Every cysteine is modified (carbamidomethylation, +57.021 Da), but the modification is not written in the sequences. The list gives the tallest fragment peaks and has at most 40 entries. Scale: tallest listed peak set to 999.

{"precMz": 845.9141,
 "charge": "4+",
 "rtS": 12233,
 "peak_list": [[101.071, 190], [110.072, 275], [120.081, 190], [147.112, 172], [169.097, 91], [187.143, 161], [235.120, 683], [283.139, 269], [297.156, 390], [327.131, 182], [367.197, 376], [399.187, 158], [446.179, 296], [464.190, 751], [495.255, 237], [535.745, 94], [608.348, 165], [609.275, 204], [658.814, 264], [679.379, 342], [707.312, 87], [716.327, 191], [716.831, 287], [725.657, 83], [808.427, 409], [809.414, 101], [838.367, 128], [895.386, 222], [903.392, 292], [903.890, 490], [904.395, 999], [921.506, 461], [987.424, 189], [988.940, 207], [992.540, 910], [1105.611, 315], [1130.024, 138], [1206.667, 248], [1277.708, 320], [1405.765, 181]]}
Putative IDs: {"HPGGDPHVLCFVDFDNPAQATLALEALQGYK": "99%"}
Modified residues: only the fixed ones
Chemical formula: C152H226N40O46S
Precursor mass error: -0.7 ppm
Matched intensity: 87%
Bonds covered: 20 of 30
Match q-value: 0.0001
Precursor neutral mass: 3379.627 Da
Ion assignments:
147.112 → y1+
367.197 → y3+
495.255 → y4+
608.348 → y5+
679.379 → y6+
808.427 → y7+
921.506 → y8+
992.540 → y9+
1105.611 → y10+
1206.667 → y11+
1277.708 → y12+
1405.765 → y13+
235.120 → b2+
464.190 → b5+
399.187 → b8++
535.745 → b10++
609.275 → b11++
658.814 → b12++
716.327 → b13++
904.395 → b16++
725.657 → b20+++
446.179 → b5-H2O+
707.312 → b13-H2O++
838.367 → b15-H2O++
895.386 → b16-H2O++
169.097 → int. PA
283.139 → int. NPA
297.156 → int. PAQ
327.131 → int. DNP
101.071 → Imm-Q
110.072 → Imm-H
120.081 → Imm-F
716.831 → b13++ 13C

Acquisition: The proteins had been digested by trypsin. Tandem mass spectra were obtained on Q Exactive.